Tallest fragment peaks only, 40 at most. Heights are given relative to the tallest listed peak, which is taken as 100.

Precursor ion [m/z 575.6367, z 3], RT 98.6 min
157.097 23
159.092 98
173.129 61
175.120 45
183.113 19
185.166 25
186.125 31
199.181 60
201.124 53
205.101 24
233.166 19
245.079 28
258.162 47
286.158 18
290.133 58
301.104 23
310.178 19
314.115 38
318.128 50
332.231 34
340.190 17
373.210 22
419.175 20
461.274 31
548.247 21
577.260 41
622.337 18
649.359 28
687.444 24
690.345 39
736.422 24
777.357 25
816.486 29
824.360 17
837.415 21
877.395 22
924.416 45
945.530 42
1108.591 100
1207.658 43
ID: VTMWVYEEIIEGKK, probability 0.99
Modified residues: none; Chemical formula: C80H125N17O23S; Intensity explained: 40%; Cleavages seen: 8 of 13; Order not shown by the fragments: V1-T2, M3-W4, G12-K14
Interpreted peaks: 332.231 y3; 461.274 y4; 687.444 y6; 816.486 y7; 945.530 y8; 1108.591 y9; 1207.658 y10; 201.124 b2; 183.113 b2-H2O; 173.129 a2; 419.175 int. TMW; 159.092 imm. W

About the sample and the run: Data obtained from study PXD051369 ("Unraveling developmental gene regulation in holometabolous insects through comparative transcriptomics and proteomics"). Material from Bombyx mori was analysed. Experimental condition: material: whole animal; time: pupa, day 3 post-pupation; stage: pupa. The protease here was trypsin. Instrument: Orbitrap Exploris 480 (fragmentation by HCD).